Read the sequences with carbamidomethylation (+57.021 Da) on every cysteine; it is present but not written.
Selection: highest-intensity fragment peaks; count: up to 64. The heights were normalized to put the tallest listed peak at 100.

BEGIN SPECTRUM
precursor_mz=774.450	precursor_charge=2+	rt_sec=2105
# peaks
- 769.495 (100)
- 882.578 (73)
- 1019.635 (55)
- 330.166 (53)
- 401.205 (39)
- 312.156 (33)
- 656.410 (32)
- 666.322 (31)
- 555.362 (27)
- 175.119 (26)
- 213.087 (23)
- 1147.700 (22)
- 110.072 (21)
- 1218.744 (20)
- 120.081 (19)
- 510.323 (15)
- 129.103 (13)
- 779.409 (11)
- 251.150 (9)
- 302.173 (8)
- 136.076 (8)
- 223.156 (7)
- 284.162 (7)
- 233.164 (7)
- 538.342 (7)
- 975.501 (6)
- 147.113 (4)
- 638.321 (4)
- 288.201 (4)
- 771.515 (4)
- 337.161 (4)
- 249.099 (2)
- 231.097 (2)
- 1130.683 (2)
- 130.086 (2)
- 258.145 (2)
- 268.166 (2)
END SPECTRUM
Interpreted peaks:
y1	175.119
y2	288.201
y5	555.362
y6	656.410
y7	769.495
y8	882.578
y9	1019.635
y9^2	510.323
y10	1147.700
y11	1218.744
b2	231.097
b3	330.166
b4	401.205
b6	666.322
b7	779.409
y5-NH3	538.342
y10-NH3	1130.683
b2-H2O	213.087
b3-H2O	312.156
a3	302.173
HI-CO internal	223.156
HI internal	251.150
SVA internal	258.145
PAV internal	268.166
AQH internal	337.161
imm. H	110.072
Peptide matches: {"(+42.01)-TSVAQHIITPAVIR": "confident"}
Modified residues: acetylation on the N-terminus
Share of listed intensity explained: 89%
From protein: Peptidase (LMXM_30_3090, E9B2A8)
Position in protein: 2-15
Neutral mass: 1546.885 Da

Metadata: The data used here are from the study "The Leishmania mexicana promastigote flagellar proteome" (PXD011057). The sample under study is from Leishmania mexicana MHOM/GT/2001/U1103. Recorded for this sample: run type: fraction series; time: promastigote stage; material: deflagellated cell bodies; extract: detergent-soluble (1% octylglucoside supernatant); fraction: gel slice 3. Digestion of the proteins employed trypsin. Data acquired on Q Exactive.